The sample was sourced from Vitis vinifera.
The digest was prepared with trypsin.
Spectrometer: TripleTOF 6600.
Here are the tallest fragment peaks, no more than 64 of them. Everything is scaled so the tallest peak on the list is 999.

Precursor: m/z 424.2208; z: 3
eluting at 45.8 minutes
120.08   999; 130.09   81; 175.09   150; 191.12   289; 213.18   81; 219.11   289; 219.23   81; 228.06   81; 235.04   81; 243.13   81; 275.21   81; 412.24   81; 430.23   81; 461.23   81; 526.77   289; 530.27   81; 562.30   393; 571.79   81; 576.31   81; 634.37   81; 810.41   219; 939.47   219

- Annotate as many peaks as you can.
  275.21 -> y2 | 576.31 -> y4 | 810.41 -> y6 | 939.47 -> y7 | 526.77 -> y8²⁺ | 562.30 -> y9²⁺ | 219.11 -> b2 | 461.23 -> b4 | 130.09 -> y1-NH3 | 530.27 -> b5-H2O | 191.12 -> a2 | 243.13 -> int LE | 120.08 -> immonium F

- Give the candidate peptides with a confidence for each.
  FALESFWDKK
Match probability: 0.99

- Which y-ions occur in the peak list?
  y2, y4, y6, y7, y8 and y9.

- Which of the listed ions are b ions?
  b2 and b4.